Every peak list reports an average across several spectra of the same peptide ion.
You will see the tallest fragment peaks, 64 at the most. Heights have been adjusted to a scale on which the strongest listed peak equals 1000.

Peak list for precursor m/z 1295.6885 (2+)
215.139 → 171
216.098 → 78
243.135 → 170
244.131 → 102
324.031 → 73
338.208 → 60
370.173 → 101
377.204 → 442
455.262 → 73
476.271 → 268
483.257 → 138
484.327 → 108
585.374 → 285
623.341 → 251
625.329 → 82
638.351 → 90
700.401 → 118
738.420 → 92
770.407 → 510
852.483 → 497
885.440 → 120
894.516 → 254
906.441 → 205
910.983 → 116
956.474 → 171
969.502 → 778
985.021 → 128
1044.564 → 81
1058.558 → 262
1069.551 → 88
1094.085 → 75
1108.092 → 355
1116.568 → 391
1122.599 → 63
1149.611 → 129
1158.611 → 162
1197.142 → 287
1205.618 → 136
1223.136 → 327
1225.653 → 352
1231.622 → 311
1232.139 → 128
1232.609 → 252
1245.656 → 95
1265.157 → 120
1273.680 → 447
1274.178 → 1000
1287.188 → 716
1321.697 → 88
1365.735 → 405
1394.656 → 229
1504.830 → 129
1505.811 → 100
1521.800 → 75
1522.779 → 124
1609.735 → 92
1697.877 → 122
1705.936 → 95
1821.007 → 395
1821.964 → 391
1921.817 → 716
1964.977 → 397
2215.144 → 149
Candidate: TPGNIAAIRPMKDGVIADFFVTEK
Estimated probability: 99%
Modifications: none; Formula: C117H188N30O34S; Calculated monoisotopic mass: 2589.3625 Da; Intensity explained: 36%; Protein: Cell shape-determining protein MreB (mreB, P0A9X4); Protein's organism: Escherichia coli; Residues whose order the peaks leave open: T1-N4, P10-M11, K12-D13, G14-V15, T22-K24
Labelled peaks: 1287.19 = precursor-NH3^2, 770.41 = y_6, 377.20 = y_3, 1365.74 = b_13, 1821.01 = b_18, 1225.65 = y_11, 476.27 = y_4, 894.52 = b_9, 623.34 = y_5, 956.47 = y_8, 483.26 = b_5, 1149.61 = b_22-NH3^2, 1504.83 = b_15-NH3, 1522.78 = b_15 iso1, 885.44 = y_7, 910.98 = b_18^2, 370.17 = b_4, 1505.81 = b_15-NH3 iso1, 1705.94 = b_17, 738.42 = b_8, 1069.55 = y_9, 625.33 = b_7, 1521.80 = b_15, 455.26 = a_5, 1122.60 = b_11

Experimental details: Sample source (organism): Escherichia coli. Precursors were fragmented using HCD.